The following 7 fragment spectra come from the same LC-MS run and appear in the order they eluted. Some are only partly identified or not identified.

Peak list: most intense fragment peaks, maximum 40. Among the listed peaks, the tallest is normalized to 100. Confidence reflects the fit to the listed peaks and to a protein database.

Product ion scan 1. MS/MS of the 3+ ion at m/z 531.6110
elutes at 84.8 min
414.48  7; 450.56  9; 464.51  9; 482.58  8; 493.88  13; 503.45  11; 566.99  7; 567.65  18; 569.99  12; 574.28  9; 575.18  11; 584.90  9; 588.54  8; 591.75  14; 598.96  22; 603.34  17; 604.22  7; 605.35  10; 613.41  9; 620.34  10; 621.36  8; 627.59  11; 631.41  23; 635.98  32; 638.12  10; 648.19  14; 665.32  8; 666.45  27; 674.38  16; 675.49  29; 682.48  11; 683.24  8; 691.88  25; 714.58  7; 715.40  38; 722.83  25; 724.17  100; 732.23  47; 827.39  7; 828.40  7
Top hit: no confident match

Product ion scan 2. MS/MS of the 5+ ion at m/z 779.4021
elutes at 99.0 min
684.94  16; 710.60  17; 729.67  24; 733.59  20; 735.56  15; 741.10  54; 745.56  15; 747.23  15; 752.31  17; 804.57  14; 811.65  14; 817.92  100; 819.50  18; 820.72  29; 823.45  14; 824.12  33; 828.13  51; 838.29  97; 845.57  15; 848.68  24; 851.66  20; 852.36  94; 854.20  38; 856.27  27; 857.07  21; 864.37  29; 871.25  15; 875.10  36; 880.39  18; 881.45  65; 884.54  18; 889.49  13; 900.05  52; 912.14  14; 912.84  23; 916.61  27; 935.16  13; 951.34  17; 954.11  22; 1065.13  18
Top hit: unidentified

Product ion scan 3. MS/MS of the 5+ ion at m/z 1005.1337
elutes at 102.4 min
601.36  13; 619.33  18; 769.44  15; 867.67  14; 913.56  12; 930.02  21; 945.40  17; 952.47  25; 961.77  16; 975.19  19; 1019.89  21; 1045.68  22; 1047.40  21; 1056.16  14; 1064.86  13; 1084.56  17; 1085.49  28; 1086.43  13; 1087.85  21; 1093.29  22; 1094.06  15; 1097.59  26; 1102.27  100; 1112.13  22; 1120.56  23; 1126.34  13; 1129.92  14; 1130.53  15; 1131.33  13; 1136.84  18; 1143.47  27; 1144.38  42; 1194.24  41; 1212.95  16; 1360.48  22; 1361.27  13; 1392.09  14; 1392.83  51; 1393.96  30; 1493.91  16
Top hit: no reliable match

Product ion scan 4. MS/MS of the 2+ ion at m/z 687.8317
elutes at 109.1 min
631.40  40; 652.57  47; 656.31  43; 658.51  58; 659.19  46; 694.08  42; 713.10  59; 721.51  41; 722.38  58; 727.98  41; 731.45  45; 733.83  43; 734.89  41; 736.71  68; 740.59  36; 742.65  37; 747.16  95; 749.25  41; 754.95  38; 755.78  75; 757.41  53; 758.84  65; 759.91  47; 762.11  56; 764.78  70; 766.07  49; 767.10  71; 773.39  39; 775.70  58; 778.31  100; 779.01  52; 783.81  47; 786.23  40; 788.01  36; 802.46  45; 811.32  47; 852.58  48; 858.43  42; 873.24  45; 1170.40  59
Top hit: unidentified

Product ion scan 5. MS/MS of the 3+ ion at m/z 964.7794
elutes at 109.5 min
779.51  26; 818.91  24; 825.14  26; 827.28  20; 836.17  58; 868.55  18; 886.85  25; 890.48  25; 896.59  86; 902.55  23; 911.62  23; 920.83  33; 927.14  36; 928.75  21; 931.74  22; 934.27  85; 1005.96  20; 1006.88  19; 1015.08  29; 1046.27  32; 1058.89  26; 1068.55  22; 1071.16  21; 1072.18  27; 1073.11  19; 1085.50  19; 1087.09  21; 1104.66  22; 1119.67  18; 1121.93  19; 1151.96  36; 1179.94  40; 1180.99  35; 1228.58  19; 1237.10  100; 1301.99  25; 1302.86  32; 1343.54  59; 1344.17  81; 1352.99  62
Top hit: DTVHMIFNQKINDNPENMC[Carbamidomethyl]GLMTIG - 90%
Peak labels:
b14++: 836.17
b22+++: 868.55
b17++: 1005.96
b9-H2O: 1068.55
b19++: 1151.96
b20++: 1179.94
b22++: 1301.99
b23++: 1352.99

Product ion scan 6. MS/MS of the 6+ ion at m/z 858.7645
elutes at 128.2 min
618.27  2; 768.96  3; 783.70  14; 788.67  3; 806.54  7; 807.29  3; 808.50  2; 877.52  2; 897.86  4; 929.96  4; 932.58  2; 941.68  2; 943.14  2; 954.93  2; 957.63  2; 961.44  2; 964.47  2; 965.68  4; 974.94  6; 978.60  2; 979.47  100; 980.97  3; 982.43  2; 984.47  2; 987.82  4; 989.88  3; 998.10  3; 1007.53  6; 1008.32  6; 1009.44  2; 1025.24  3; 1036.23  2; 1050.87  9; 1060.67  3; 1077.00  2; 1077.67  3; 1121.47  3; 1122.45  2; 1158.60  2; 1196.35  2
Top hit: unassigned

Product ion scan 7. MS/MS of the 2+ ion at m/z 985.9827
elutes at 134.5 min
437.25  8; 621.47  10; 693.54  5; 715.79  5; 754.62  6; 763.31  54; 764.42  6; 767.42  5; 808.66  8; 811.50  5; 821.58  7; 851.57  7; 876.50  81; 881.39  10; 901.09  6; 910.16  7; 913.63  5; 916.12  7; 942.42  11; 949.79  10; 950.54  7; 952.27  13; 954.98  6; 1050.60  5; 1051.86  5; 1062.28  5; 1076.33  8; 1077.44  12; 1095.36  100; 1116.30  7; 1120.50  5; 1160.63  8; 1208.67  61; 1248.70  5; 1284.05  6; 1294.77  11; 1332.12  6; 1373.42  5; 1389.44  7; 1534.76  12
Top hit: no peptide assigned

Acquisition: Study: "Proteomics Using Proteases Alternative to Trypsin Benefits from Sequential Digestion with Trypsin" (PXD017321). The sample analysed here came from Schizosaccharomyces pombe OY26. Experimental condition: strain: oy26; material: whole cell lysate; extract: in-gel digest with AspN. Digestion: Asp-N. Tandem mass spectra were obtained on LTQ Orbitrap Elite by means of CID fragmentation. Fragment m/z values are accurate only to about 0.5.